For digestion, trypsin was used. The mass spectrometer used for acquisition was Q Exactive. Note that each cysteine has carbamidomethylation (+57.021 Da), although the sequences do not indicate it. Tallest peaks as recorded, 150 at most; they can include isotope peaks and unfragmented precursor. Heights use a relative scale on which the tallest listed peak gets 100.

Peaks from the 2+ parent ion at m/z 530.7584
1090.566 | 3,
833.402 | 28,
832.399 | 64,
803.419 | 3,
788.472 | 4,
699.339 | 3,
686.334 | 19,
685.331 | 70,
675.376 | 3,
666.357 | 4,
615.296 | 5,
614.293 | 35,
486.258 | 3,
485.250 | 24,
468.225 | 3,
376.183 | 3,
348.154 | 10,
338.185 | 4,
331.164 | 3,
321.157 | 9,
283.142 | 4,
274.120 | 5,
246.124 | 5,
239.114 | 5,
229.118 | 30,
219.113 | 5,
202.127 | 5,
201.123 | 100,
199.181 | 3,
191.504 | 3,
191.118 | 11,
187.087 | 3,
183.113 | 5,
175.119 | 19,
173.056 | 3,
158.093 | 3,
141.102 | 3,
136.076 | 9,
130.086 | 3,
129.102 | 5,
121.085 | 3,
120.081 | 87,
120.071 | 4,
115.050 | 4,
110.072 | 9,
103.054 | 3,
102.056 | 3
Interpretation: DLFAEFYR
Estimated confidence: 99%
PTMs: none; Explained intensity: 86%; Cleavages seen: 6 of 7; Observed mass: 1059.502 Da
Ions assigned:
| m/z | ion |
|---|---|
| 102.06 | imm. E |
| 120.08 | imm. F |
| 121.09 | imm. F M+1 |
| 136.08 | imm. Y |
| 158.09 | y1-NH3 |
| 175.12 | y1 |
| 191.12 | internal FA-CO |
| 201.12 | a2 |
| 202.13 | a2 M+1 |
| 219.11 | internal FA |
| 229.12 | b2 |
| 321.16 | y2-NH3 |
| 338.19 | y2 |
| 348.15 | internal FAE |
| 376.18 | b3 |
| 468.23 | y3-NH3 |
| 485.25 | y3 |
| 486.26 | y3 M+1 |
| 614.29 | y4 |
| 615.30 | y4 M+1 |
| 685.33 | y5 |
| 686.33 | y5 M+1 |
| 832.40 | y6 |
| 833.40 | y6 M+1 |